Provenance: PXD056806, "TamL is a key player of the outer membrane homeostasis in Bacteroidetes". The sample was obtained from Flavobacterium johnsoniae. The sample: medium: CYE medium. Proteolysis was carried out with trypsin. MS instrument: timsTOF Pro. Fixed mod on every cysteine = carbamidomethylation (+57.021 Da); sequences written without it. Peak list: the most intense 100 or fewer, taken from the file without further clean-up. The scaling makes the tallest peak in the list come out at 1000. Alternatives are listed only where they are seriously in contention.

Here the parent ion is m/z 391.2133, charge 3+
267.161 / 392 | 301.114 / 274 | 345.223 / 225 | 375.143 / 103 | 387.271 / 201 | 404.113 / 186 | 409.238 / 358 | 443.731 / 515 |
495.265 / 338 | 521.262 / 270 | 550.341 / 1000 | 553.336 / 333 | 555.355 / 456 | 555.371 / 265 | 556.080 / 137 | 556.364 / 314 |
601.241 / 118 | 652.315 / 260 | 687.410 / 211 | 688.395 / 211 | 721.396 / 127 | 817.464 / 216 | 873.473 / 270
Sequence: IANGEHYVIR (prob. 90%)
Monoisotopic mass: 1170.6146 Da
Error: +3.0 ppm
Bond coverage: 3 of 9
From protein: Glutamate--tRNA ligase (gltX, A5FL73)
Protein's organism: Flavobacterium johnsoniae
Neutral mass: 1170.618 Da
Order taken from the database: I1-N3, G4-H6, V8-R10
Ion assignments: 387.271 y3; 550.341 y4; 873.473 y7; 267.161 y4-NH3++; 521.262 y9-NH3++; 301.114 int. NGE